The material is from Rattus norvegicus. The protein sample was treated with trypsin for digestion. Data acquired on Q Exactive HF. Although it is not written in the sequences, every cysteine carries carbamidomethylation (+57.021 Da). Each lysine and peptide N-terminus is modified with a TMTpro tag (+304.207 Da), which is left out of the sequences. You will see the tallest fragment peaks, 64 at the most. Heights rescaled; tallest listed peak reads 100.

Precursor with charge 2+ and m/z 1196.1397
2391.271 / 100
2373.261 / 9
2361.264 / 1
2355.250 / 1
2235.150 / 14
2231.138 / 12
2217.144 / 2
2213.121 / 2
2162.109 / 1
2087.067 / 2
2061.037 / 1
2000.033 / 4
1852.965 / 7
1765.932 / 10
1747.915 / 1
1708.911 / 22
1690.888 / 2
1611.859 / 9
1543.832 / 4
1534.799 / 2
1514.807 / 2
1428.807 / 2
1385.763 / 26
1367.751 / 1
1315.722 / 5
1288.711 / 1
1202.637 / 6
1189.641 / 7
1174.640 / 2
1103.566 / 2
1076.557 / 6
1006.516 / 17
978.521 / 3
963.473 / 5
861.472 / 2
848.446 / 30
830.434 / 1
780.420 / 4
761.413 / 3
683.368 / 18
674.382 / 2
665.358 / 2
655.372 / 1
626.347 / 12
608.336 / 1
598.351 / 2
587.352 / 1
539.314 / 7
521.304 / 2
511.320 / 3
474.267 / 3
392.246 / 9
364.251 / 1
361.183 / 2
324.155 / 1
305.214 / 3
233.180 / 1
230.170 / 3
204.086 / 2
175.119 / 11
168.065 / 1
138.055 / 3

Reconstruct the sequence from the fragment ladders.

For precursor m/z 1196.1397 and charge 2+: neutral mass 2390.265 Da.

Here is the y series, read from the C-terminus and starting from water plus a proton (19.018):
y1 175.119: +156.101 = R
y(n) 361.183: +186.064 = a gap that fits W, or A + D, or E + G (order open)
y(n) 474.267: +113.084 = L/I
y(n) 587.352: +113.085 = L/I
y(n) 674.382: +87.030 = S
y(n) 761.413: +87.031 = S
y(n) 848.446: +87.033 = S
y(n) 963.473: +115.027 = D
y(n) 1076.557: +113.084 = L/I
y(n) 1189.641: +113.084 = L/I
y(n) 1288.711: +99.070 = V
y(n) 1385.763: +97.052 = P
y(n) 1514.807: +129.044 = E
y(n) 1611.859: +97.052 = P
y(n) 1708.911: +97.052 = P
y(n) 1765.932: +57.021 = G
y(n) 1852.965: +87.033 = S
y(n) 2000.033: +147.068 = F
Mass difference, last y ion to MH+: 391.24 = S with the terminal +304.21

The b series goes from the N-terminus, and its starting value is a proton (1.007):
b1 392.246: +391.239 = S with the terminal +304.21
b2 539.314: +147.068 = F
b3 626.347: +87.033 = S
b4 683.368: +57.021 = G
b5 780.420: +97.052 = P
b7 1006.516: +226.096 = a gap that fits E + P (order open)
b8 1103.566: +97.050 = P
b9 1202.637: +99.071 = V
b10 1315.722: +113.085 = L/I
b11 1428.807: +113.085 = L/I
b12 1543.832: +115.025 = D
b(n) 2217.144: +673.312 = a gap of unknown composition
What remains between the final b ion and the whole peptide (MH+, less water)? 156.12 = R

What the steps support is SFSGPPEPVLLDSSSLL[186.064]R; they leave the rest open. Mass does not tell L from I, so L stands for either.

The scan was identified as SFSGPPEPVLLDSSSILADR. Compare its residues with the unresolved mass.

AD weighs 186.064, for the gap of 186.064.
Whole peptide: calculated 2390.265 Da, measured 2390.265.

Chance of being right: 0.99
Assignments:
175.119 y1
305.214 cleaved tag
324.155 internal-PPE
361.183 y3
364.251 a1
392.246 b1
474.267 y4
511.320 a2
521.304 b2-H2O
539.314 b2
587.352 y5
598.351 a3
608.336 b3-H2O
626.347 b3
655.372 a4
665.358 b4-H2O
674.382 y6
683.368 b4
761.413 y7
780.420 b5
830.434 y8-H2O
848.446 y8
963.473 y9
978.521 a7
1006.516 b7
1076.557 y10
1103.566 b8
1174.640 a9
1189.641 y11
1202.637 b9
1288.711 y12
1315.722 b10
1367.751 y13-H2O
1385.763 y13
1428.807 b11
1514.807 y14
1543.832 b12
1611.859 y15
1690.888 y16-H2O
1708.911 y16
1747.915 y17-H2O
1765.932 y17
1852.965 y18
2000.033 y19
2217.144 b19
2391.271 parent